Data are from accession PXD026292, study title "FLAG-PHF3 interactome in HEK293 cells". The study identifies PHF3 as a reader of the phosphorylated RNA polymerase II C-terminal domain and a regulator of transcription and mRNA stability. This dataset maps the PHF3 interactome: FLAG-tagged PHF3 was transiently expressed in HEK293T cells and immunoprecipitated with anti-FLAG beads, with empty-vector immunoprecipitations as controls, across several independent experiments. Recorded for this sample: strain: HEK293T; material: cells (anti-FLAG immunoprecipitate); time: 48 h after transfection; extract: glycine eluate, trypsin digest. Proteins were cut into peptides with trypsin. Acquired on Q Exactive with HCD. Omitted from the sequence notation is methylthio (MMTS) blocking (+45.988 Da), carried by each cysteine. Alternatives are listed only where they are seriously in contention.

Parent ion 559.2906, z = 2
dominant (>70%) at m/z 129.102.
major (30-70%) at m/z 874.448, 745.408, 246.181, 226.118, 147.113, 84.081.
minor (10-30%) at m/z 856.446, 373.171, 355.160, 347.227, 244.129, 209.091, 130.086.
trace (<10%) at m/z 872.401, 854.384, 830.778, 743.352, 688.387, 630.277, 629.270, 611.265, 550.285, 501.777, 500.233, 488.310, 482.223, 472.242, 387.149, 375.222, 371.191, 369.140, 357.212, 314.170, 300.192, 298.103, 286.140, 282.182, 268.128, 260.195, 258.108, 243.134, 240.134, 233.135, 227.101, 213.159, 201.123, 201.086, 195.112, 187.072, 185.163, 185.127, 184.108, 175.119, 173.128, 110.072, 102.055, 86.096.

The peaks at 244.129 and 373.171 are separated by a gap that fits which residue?
Difference 129.042, in line with glutamate (E) (residue mass 129.043).

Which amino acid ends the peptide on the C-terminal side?
Lysine, i.e. K.

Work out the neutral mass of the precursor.
1116.567 Da = 2 × (m/z − 1.00728).

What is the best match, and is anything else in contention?
DKEGEALEVK (99%)

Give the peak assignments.
- y1-H2O, 129.10
- immonium K-NH3, 84.08
- y8, 874.45
- y7, 745.41
- y1, 147.11
- b2-H2O, 226.12
- y2, 246.18
- y1-NH3, 130.09
- b2, 244.13
- b3, 373.17
- y8-H2O, 856.45
- b3-H2O, 355.16
- y9++, 501.78
- immonium L/I, 86.10
- y4, 488.31
- y3, 375.22
- b6, 630.28
- y3-H2O, 357.21
- immonium E, 102.06
- b8, 872.40
- b7, 743.35
- internal EGEA, 387.15
- b8-H2O, 854.38
- internal LE, 243.13
- b2-NH3, 227.10
- internal EA, 201.09
- y6, 688.39
- prec-H2O++, 550.29
- internal GEAL, 371.19
- internal EAL, 314.17
- internal GEA, 258.11
- internal EG, 187.07
- internal AL, 185.13

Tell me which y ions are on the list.
y1, y2, y3, y4, y6, y7, y8 and y9.